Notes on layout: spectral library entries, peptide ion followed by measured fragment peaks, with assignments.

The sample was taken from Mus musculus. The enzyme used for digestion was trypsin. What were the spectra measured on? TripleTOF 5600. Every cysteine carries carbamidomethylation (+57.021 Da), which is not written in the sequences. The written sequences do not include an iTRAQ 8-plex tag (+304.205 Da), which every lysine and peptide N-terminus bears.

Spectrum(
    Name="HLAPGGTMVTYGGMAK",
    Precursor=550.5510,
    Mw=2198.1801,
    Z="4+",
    ions=[(104.052, 24, "M immonium"), (110.071, 31, "H immonium"), (130.067, 9), (136.075, 71, "Y immonium"), (141.098, 18), (143.098, 15), (143.107, 8), (145.099, 10), (145.110, 13), (155.082, 10, "PG internal"), (157.095, 9), (159.103, 14), (160.088, 48), (161.110, 8), (162.094, 12), (163.095, 9), (163.113, 8), (171.057, 11), (201.181, 46), (203.184, 21), (212.101, 10, "PGG internal"), (219.194, 33), (221.092, 9, "YG internal"), (221.192, 18), (237.122, 22), (278.112, 11, "YGG internal"), (293.205, 13), (295.141, 28), (305.212, 24, "tag ion"), (313.156, 13), (323.218, 10), (414.276, 12, "a1"), (418.293, 10), (419.244, 10, "b6++"), (442.269, 60), (442.272, 9, "b1"), (451.313, 53, "y1"), (451.328, 24), (521.288, 8), (522.355, 65, "y2"), (527.358, 11, "a2"), (535.289, 13, "b8++"), (555.352, 55, "b2"), (564.396, 10), (598.401, 11, "a3"), (626.387, 13), (626.391, 100, "b3"), (627.408, 8), (710.417, 15, "y4"), (767.428, 12), (767.448, 11, "y5"), (920.526, 35, "b7-H2O"), (920.529, 28), (921.549, 8), (930.516, 10, "y6"), (938.526, 16), (938.534, 32, "b7"), (938.547, 12), (1051.566, 11, "b8-H2O"), (1069.576, 23, "b8"), (1099.611, 8), (1099.648, 8), (1168.658, 8, "b9"), (1251.664, 14, "b10-H2O")]
)
Posterior probability: 99%

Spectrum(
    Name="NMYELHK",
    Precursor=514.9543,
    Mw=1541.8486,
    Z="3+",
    ions=[(104.052, 11, "M immonium"), (110.069, 52, "H immonium"), (128.070, 7), (132.082, 22), (136.073, 34, "Y immonium"), (139.086, 7), (141.090, 6), (141.101, 10), (143.102, 15), (145.098, 15), (145.107, 6), (147.105, 11), (158.079, 7), (160.086, 58), (161.111, 8), (162.093, 23), (163.109, 13), (165.117, 7), (170.117, 37), (174.130, 100), (201.183, 28), (203.179, 11), (205.188, 6), (219.191, 16), (221.195, 8), (251.151, 9), (305.207, 10), (313.181, 9), (317.197, 8), (323.220, 7), (347.203, 6), (370.191, 9), (418.251, 6), (419.253, 84, "b1"), (451.313, 48, "y1"), (522.299, 19, "a2"), (550.294, 61, "b2"), (557.334, 6), (558.353, 18), (563.347, 5), (563.365, 6), (564.360, 11), (588.370, 15), (588.374, 19, "y2"), (685.373, 14, "a3"), (701.461, 7, "y3"), (713.358, 26, "b3"), (750.516, 8), (751.512, 17), (751.542, 9), (758.532, 8), (779.479, 6), (814.401, 11, "a4"), (842.404, 42, "b4"), (853.552, 11), (854.542, 17), (855.521, 12), (855.555, 23), (857.528, 10), (857.561, 11), (859.554, 10), (939.554, 6), (955.480, 7, "b5"), (1028.675, 8)]
)
Posterior probability: 99%

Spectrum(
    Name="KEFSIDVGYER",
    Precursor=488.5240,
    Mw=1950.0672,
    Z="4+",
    ions=[(110.070, 36), (132.086, 14), (136.076, 64, "Y immonium"), (141.094, 29), (143.100, 34), (147.107, 27), (153.108, 53), (158.091, 17, "y1-NH3"), (159.102, 32), (160.087, 100), (162.095, 42), (163.110, 15), (166.962, 14), (175.119, 59, "y1"), (187.106, 17), (193.096, 30), (201.181, 73), (203.184, 38), (219.191, 32), (221.194, 20), (287.141, 16), (289.194, 17), (304.160, 15, "y2"), (304.228, 17), (305.213, 29, "tag ion"), (323.221, 19), (347.245, 15), (347.265, 19), (362.241, 11), (376.271, 10), (388.283, 13), (404.294, 12), (409.233, 13), (418.283, 14), (419.291, 14), (433.232, 9), (433.273, 11), (433.795, 12), (440.284, 36), (451.317, 12), (451.335, 12), (452.277, 11), (467.237, 14), (475.333, 11), (477.265, 10), (507.227, 10, "y4-NH3"), (507.306, 10, "b3++"), (513.313, 11), (522.310, 12), (523.282, 10), (524.248, 78, "y4"), (537.323, 13), (541.332, 10), (544.343, 11), (550.827, 10, "b4++"), (562.345, 11), (623.300, 34), (623.325, 34, "y5"), (737.513, 31, "b1"), (738.333, 32, "y6"), (738.363, 12), (851.422, 13, "y7"), (866.544, 23, "b2"), (1082.628, 17, "b4-H2O")]
)
Posterior probability: 99%

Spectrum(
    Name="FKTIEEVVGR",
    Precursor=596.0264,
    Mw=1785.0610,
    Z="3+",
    ions=[(110.070, 28), (130.063, 13), (136.074, 25), (141.092, 37), (141.103, 13), (143.097, 19), (145.100, 30), (145.111, 15), (147.106, 29), (158.093, 19, "y1-NH3"), (159.102, 23), (160.087, 39), (161.106, 13), (162.092, 13), (163.109, 23), (165.118, 12), (171.055, 34), (175.117, 35, "y1"), (201.181, 100), (203.181, 43), (205.188, 12), (215.117, 14, "y2-NH3"), (219.191, 66), (221.193, 20), (259.091, 18), (304.227, 12), (305.210, 40), (323.217, 35), (323.234, 18), (358.164, 12, "EEV internal"), (374.233, 16), (376.238, 12), (404.274, 15), (419.255, 27), (430.280, 26, "y4"), (433.268, 12), (442.797, 12, "b2++"), (451.315, 21), (452.266, 15), (452.279, 25, "b1"), (484.316, 12, "b3-H2O++"), (490.289, 16), (505.329, 14), (559.320, 28, "y5"), (584.345, 13), (614.383, 17, "b5++"), (688.350, 12), (688.372, 32, "y6"), (801.459, 25, "y7"), (820.986, 15), (823.508, 14), (902.507, 28, "y8"), (985.608, 16), (1030.595, 12), (1177.641, 20), (1177.683, 22), (1261.673, 16), (1263.693, 21), (1356.801, 21, "b6"), (1481.871, 36), (1481.887, 23), (1481.920, 15), (1565.877, 14), (1623.953, 19)]
)
Posterior probability: 99%